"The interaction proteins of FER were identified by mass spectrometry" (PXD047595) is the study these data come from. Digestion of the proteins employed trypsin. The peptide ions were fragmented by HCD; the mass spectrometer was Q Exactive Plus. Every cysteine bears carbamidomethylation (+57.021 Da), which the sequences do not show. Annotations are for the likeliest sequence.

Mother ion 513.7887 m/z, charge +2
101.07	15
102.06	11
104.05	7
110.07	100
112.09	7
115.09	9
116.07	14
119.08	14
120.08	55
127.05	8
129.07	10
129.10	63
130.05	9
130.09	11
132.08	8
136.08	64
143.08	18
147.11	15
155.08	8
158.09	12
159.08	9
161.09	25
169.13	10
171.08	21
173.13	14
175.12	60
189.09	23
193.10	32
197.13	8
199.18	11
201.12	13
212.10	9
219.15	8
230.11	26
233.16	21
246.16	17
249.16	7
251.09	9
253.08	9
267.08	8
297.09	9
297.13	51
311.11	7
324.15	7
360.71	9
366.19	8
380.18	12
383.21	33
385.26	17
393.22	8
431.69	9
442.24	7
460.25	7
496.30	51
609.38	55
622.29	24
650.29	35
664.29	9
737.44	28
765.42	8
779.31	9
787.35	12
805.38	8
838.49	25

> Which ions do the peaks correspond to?
- y1, 175.12
- y2, 246.16
- y3, 383.21
- y4, 496.30
- y5, 609.38
- y6, 737.44
- y7, 838.49
- b2, 189.09
- y1-NH3, 158.09
- y3-NH3, 366.19
- y6-NH3++, 360.71
- b2-H2O, 171.08
- a2, 161.09
- immonium Q, 101.07
- immonium H, 110.07
- immonium R-NH3, 112.09

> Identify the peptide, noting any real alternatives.
TSTQLLHAR
Estimated confidence: very high

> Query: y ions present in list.
y1, y2, y3, y4, y5, y6 and y7.

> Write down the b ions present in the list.
b2.

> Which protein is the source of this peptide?
Annexin D1 (ANN1, Q9SYT0), residues 114 to 122.

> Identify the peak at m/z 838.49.
m/z 838.49 = y7; the last 7 residues (TQLLHAR), charge 1+.